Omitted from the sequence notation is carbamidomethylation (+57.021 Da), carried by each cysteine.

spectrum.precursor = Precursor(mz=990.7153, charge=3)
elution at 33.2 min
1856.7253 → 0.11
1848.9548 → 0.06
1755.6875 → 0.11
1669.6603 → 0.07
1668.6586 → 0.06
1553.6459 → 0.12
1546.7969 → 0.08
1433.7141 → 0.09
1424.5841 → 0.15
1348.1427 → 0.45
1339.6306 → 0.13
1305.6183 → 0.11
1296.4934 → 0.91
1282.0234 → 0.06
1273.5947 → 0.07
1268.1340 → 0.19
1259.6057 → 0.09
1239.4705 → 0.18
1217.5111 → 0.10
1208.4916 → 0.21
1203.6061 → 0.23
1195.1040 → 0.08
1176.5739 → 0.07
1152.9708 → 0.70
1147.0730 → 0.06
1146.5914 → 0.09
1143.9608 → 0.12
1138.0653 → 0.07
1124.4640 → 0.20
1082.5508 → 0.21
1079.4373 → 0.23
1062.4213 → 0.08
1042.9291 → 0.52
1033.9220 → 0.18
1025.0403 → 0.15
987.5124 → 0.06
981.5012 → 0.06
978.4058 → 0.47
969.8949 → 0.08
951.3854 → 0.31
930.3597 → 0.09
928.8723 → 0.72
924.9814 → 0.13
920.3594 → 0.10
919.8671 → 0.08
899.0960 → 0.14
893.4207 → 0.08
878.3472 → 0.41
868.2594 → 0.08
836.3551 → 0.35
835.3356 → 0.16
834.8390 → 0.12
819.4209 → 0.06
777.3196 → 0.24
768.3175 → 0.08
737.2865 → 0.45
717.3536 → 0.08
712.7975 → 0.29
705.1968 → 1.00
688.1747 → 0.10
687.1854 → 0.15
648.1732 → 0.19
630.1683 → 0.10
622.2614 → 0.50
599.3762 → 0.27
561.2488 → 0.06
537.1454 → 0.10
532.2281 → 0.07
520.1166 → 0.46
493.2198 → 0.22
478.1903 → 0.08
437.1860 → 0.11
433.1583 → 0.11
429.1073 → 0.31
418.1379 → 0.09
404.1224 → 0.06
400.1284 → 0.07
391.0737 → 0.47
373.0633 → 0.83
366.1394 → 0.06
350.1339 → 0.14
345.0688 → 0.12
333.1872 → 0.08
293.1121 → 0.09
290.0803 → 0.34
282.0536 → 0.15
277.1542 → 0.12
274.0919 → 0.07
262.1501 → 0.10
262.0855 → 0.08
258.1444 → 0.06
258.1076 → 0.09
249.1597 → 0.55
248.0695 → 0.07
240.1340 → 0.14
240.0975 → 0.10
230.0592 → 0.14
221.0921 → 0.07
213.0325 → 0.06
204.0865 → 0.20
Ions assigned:
| m/z | ion |
|---|---|
| 705.1968 | b(6)-17 |
| 1296.4934 | y(11) |
| 928.8723 | y(16)^2 |
| 1152.9708 | y(20)^2 |
| 1042.9291 | y(18)^2 |
| 622.2614 | y(5) |
| 978.4058 | y(17)^2 |
| 737.2865 | y(6) |
| 878.3472 | y(15)^2 |
| 836.3551 | y(7) |
| 290.0803 | CE internal |
| 951.3854 | y(8) |
| 712.7975 | y(12)^2 |
| 777.3196 | y(13)^2 |
| 1079.4373 | y(9) |
| 493.2198 | y(4) |
| 1208.4916 | y(21)-17^2 |
| 1124.4640 | y(19)^2 |
| 648.1732 | b(5)-17 |
| 1033.9220 | y(18)-18^2 |
| 1239.4705 | y(10) |
| 835.3356 | y(14)^2+i |
| 1424.5841 | y(12) |
| 350.1339 | GYE internal |
| 230.0592 | b(2)-18 |
| 240.1340 | EK-18 internal |
| 834.8390 | y(14)^2 |
| 1143.9608 | y(20)-18^2 |
| 1755.6875 | y(15) |
| 433.1583 | TSDE internal |
| 1856.7253 | y(16) |
| 262.1501 | y(2) |
| 537.1454 | b(4) |
| 920.3594 | y(16)-17^2 |
| 240.0975 | EQ-18 internal |
| 418.1379 | CEQ internal |
| 293.1121 | YE internal |
| 258.1076 | EQ internal |
| 868.2594 | b(7)-17 |
| 478.1903 | EQGY internal |
| 768.3175 | y(13)-18^2 |
| 969.8949 | y(17)-17^2 |
| 919.8671 | y(16)-18^2 |
| 1062.4213 | y(9)-17 |
| 333.1872 | y(3) |
| 262.0855 | CE-28 internal |
| 400.1284 | CEQ-18 internal |
| 1669.6603 | y(14)+i |
| 221.0921 | GY internal |
| 248.0695 | b(2) |
| 404.1224 | CQD internal |
| 258.1444 | EK internal |
| 1668.6586 | y(14) |
Peptide call: CSCEQGYEVTSDEKGCQDVDECASR at M+1 (0.90)
Modifications: only the fixed ones
Calculated monoisotopic mass: 2968.1216 Da
Backbone bonds with an ion: 21 of 24
Source protein: Latent-transforming growth factor beta-binding protein 2 (LTBP2, Q14767)
Probably co-isolated: YICENQDSISSKLKECCEKPLLEK, 3+, precursor 991.14. Ions: b(2) 277.1542, b(3) 437.1860, y(5) 599.3762, y(9) 1176.5739, y(10) 1305.6183, y(11) 1433.7141, y(12) 1546.7969, y(15) 1848.9548

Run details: Source organism: Homo sapiens. Conditions of this sample: strain: primary adipose-derived stem cells; medium: StemPro E8 serum- and albumin-free medium; time: 24 h preconditioning; method: nanoUPLC C18 reversed phase, Q Exactive Plus, positive mode, label-free. The protease used was trypsin. Note that fragmentation was by HCD.